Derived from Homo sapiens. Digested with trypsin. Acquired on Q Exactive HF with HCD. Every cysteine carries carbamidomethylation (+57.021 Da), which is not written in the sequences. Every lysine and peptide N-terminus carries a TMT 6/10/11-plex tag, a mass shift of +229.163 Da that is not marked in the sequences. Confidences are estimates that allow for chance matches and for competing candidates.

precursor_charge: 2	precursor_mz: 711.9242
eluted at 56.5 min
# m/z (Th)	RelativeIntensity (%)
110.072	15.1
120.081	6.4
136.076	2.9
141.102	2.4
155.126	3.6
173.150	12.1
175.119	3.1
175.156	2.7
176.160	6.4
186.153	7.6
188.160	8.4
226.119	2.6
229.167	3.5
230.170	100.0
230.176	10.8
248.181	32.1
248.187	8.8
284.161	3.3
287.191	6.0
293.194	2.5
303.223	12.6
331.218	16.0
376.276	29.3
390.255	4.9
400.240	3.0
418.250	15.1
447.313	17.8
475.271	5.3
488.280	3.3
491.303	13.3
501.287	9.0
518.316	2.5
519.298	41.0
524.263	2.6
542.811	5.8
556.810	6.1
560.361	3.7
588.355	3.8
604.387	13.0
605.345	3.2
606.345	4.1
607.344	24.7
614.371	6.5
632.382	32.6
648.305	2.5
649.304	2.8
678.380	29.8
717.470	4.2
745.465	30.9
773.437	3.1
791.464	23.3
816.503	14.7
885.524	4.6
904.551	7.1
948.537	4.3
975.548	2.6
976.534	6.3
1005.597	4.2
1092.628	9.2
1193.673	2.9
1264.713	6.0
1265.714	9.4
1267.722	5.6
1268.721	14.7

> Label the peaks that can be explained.
230.170: cleaved tag
303.223: a_1+
331.218: b_1+
376.276: y_1+
390.255: a_2+
400.240: b_2-H2O+
418.250: b_2+
447.313: y_2+
491.303: a_3+
501.287: b_3-H2O+
519.298: b_3+
604.387: a_4+
607.344: y_3+
614.371: b_4-H2O+
632.382: b_4+
678.380: y_4+
717.470: a_5+
745.465: b_5+
791.464: y_5+
816.503: b_6+
904.551: y_6+
948.537: a_7+
976.534: b_7+
1005.597: y_7+
1092.628: y_8+

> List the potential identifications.
TSTILACAK, probability 99%

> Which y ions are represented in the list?
y1, y2, y3, y4, y5, y6, y7 and y8.